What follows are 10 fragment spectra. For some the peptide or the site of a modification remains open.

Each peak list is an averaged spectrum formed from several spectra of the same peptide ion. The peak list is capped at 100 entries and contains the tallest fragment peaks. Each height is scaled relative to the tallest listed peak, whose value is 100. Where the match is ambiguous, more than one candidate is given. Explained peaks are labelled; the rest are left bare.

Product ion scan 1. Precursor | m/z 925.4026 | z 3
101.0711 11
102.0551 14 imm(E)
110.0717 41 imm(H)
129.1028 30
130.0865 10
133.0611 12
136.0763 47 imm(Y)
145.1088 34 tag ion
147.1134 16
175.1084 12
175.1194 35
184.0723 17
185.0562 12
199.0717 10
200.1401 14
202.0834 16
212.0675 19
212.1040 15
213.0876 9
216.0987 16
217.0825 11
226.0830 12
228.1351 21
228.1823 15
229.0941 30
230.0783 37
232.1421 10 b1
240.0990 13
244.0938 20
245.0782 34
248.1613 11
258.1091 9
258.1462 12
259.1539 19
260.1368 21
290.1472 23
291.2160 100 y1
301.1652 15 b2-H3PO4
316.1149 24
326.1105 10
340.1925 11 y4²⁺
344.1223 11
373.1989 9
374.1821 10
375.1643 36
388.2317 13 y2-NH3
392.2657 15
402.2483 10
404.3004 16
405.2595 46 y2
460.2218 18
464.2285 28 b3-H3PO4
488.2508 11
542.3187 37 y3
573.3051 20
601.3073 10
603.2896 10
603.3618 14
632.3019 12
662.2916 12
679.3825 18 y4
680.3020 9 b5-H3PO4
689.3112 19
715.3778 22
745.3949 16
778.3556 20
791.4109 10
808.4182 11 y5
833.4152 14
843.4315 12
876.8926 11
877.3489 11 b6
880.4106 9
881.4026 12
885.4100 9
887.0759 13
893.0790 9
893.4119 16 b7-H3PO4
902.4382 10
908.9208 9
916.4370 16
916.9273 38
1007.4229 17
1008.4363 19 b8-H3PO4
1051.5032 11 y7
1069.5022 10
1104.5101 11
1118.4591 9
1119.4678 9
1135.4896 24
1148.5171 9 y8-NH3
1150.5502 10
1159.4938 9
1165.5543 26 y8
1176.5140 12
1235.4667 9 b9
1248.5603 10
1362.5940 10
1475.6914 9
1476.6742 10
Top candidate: (+144.10)-SS(+79.97)YSEVNDEFNINNEEHHNK(+144.10) [moderate] / (+144.10)-SSYS(+79.97)EVNDEFNINNEEHHNK(+144.10) [very weak]
Too few site-determining ions to place the modification firmly.

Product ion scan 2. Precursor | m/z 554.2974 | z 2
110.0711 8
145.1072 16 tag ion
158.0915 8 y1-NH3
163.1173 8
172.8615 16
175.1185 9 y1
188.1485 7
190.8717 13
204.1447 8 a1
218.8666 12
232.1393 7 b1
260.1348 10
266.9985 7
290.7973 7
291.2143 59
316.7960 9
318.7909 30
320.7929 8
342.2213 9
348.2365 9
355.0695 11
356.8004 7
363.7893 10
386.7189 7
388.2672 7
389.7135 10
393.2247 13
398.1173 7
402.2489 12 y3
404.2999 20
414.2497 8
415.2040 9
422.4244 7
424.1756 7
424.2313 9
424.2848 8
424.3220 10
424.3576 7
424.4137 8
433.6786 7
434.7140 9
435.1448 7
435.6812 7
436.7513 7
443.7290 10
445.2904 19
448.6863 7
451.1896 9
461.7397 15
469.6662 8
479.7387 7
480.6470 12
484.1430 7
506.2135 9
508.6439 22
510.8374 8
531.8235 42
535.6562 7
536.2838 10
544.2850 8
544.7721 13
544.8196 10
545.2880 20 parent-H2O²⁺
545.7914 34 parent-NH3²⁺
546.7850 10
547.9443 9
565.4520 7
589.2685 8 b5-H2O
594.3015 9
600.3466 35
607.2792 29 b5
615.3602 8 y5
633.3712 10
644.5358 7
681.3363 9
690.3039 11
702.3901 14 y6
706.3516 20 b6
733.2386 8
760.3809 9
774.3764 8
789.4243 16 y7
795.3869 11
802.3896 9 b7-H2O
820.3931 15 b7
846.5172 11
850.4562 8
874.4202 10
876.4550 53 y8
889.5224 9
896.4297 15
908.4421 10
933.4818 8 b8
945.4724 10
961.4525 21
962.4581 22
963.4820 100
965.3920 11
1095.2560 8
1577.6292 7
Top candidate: (+144.10)-SSSSNVNIR [very strong]

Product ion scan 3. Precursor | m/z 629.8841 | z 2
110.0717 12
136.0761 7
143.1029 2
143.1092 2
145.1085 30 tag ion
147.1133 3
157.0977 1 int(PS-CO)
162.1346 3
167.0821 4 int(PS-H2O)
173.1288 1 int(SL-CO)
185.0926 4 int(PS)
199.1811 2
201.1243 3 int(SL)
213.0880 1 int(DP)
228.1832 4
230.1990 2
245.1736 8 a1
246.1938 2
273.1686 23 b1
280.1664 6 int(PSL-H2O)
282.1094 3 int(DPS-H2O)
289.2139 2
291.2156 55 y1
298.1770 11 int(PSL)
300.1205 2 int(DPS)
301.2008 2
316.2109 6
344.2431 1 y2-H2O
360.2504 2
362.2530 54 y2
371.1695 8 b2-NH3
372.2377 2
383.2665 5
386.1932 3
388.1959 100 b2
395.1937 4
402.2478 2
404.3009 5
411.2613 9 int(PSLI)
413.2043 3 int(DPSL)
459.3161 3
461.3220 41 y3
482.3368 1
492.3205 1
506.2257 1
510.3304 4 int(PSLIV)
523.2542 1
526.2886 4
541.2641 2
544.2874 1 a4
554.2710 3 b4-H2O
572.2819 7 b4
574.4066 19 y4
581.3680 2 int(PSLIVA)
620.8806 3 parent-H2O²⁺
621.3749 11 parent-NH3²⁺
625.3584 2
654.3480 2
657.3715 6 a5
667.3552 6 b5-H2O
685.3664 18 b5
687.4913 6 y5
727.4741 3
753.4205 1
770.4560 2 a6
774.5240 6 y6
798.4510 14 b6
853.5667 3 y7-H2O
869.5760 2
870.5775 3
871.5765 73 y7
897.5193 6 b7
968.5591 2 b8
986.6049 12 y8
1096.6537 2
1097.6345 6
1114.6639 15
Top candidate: (+144.10)-QDPSLIVAK(+144.10) [very strong]

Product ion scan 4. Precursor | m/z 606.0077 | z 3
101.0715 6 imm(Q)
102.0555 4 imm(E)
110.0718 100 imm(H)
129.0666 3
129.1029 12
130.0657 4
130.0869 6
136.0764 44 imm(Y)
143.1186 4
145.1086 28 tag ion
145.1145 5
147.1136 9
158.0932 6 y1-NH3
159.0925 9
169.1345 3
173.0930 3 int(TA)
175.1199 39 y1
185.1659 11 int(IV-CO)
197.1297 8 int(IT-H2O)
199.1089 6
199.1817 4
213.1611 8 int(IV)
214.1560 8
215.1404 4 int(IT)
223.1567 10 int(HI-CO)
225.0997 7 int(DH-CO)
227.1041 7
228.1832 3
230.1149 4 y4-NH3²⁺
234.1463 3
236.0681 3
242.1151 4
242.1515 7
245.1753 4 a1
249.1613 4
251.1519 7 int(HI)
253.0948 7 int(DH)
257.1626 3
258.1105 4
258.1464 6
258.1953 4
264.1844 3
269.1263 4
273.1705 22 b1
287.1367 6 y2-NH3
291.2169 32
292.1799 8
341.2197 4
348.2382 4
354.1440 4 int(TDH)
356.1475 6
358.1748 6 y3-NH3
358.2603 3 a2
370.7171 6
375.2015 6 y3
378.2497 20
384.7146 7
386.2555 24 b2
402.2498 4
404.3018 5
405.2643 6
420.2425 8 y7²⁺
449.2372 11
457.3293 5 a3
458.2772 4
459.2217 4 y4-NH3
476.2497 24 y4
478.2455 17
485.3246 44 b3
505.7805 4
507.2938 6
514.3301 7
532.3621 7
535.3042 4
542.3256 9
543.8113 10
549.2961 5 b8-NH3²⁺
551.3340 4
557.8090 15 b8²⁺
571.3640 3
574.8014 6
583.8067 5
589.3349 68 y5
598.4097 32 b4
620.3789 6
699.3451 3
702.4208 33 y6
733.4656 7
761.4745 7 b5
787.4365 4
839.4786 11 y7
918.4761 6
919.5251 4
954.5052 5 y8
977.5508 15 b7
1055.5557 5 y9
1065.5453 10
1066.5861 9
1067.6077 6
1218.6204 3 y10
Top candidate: (+144.10)-QIVLYTDHIITAER [very strong]

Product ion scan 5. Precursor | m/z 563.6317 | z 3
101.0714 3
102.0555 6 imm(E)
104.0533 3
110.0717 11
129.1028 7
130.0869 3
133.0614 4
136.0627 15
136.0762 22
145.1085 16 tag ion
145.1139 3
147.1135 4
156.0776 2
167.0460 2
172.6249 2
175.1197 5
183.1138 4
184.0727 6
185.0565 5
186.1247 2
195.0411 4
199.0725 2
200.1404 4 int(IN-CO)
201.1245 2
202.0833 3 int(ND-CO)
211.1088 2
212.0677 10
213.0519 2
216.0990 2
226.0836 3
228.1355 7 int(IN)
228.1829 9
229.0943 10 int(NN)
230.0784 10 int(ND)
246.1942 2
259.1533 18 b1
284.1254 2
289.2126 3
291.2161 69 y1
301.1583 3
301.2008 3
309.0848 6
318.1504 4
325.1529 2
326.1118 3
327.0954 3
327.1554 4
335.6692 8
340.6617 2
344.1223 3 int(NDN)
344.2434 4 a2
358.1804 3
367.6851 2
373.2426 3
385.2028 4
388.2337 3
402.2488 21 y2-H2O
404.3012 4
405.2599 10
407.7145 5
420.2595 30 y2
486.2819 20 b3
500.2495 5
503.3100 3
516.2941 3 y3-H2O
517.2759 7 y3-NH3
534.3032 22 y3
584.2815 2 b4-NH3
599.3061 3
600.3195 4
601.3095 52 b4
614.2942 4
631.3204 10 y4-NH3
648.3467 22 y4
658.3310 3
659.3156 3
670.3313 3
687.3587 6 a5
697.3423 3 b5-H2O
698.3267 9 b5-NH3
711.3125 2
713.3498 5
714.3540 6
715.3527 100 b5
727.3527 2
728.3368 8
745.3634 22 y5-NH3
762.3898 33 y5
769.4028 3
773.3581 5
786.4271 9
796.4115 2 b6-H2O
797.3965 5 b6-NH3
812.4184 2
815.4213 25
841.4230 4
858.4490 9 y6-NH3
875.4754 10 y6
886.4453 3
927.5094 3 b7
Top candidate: (+144.10)-NINDNVLNNNEK(+144.10) [very strong]

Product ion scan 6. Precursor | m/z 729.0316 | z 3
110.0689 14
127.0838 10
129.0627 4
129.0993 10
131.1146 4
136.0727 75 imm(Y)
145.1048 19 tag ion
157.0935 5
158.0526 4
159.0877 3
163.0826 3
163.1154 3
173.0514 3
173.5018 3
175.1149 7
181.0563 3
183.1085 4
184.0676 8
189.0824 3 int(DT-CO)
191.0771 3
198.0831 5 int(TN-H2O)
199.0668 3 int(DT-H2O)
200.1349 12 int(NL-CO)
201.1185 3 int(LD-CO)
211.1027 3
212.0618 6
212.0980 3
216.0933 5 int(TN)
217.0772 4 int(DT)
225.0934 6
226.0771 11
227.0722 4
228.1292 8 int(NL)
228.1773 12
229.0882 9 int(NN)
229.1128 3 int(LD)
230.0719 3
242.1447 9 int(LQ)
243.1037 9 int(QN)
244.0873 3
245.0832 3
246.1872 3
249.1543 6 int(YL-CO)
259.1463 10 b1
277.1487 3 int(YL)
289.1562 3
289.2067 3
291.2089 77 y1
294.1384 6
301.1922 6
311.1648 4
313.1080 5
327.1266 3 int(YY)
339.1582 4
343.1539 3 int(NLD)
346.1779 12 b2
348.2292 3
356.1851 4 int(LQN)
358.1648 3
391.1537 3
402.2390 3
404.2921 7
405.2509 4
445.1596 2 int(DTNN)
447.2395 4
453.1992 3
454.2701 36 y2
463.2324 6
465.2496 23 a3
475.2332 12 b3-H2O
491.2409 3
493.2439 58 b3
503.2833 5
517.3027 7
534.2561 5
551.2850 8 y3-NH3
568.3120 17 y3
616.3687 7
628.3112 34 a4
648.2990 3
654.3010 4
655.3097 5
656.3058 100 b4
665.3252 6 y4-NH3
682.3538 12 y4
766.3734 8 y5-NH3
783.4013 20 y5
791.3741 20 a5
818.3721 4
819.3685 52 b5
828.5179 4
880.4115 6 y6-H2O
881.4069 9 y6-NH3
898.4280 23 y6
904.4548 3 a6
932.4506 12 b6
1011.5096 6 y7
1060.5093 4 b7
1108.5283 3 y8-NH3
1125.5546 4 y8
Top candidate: (+144.10)-NSFYYLQNLDTNNYK(+144.10) [very strong]

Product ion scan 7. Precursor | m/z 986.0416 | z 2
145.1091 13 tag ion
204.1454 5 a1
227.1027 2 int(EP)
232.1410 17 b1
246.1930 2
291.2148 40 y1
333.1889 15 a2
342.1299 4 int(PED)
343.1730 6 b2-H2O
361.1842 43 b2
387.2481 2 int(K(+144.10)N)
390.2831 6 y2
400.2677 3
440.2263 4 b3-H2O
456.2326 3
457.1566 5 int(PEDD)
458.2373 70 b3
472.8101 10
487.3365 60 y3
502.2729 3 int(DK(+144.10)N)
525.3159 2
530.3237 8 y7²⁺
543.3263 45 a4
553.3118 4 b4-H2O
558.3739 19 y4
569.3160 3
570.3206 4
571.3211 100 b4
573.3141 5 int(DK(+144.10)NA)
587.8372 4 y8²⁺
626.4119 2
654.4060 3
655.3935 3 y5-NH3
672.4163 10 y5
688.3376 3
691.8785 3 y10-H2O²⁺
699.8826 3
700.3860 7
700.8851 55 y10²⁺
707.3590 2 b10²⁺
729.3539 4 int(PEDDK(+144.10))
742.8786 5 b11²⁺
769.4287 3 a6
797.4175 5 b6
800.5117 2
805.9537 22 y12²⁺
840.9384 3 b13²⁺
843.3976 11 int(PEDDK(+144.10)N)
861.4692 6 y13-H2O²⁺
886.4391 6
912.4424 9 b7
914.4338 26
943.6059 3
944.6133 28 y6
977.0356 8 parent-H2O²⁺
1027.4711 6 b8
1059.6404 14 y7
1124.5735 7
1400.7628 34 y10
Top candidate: (+144.10)-SEPIPEDDK(+144.10)NAPVK(+144.10) [very strong]

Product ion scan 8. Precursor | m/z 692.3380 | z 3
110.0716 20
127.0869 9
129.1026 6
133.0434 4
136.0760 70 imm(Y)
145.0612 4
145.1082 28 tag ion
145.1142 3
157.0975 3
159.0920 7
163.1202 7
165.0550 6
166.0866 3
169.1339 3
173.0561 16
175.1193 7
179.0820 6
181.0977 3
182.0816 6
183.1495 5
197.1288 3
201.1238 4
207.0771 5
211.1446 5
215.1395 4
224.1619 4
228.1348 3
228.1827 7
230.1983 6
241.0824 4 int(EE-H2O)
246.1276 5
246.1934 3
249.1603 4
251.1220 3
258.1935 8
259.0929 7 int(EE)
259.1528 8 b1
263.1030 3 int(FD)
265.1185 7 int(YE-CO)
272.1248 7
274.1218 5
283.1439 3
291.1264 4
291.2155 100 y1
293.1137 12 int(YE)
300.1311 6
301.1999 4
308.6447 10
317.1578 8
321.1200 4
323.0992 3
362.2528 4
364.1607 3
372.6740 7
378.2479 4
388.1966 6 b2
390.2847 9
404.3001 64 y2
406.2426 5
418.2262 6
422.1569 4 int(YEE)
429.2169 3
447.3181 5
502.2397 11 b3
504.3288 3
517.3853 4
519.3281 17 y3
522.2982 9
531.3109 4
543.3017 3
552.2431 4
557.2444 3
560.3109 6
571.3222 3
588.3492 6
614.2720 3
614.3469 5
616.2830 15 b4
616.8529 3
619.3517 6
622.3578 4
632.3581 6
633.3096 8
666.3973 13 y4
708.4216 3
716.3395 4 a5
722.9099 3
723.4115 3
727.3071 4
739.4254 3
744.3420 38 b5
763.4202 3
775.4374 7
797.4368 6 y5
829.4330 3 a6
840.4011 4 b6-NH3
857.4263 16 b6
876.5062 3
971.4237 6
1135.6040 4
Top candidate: (+144.10)-NENNQLYEEMFDLK(+144.10) [very strong]

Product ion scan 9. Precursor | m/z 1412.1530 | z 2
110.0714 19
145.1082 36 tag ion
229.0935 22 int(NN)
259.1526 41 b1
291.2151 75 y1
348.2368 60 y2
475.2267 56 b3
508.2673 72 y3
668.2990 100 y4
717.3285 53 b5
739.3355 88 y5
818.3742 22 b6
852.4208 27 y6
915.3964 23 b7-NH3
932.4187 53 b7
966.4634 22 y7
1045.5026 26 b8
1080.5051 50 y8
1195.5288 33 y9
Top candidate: (+144.10)-NSEQNTNLNQNNIDNNLAC(+57.02)C(+57.02)GK(+144.10) [very strong]

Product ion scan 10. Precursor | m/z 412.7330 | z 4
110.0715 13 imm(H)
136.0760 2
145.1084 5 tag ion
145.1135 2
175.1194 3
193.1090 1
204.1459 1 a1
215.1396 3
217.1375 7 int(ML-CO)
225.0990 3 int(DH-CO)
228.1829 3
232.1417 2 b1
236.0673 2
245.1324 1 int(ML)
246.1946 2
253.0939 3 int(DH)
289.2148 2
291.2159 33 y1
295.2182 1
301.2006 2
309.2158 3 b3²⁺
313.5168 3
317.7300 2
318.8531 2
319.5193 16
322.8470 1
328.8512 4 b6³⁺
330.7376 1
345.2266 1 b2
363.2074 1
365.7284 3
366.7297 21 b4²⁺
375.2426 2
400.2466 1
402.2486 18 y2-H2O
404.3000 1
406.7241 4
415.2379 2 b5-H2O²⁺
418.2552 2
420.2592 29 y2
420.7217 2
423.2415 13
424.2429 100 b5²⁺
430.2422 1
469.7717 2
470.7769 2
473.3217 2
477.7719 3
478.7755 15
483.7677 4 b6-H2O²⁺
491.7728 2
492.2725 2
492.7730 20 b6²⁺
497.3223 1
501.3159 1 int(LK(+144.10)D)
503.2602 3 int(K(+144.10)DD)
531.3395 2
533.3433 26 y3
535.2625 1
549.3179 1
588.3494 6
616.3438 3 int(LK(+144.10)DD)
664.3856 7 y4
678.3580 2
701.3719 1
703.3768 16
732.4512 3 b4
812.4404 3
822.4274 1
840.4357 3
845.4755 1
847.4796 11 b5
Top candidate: (+144.10)-SLK(+144.10)DDHMLEK(+144.10) [very strong]

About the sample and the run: Sample source (organism): Plasmodium falciparum. Note that fragmentation was by HCD.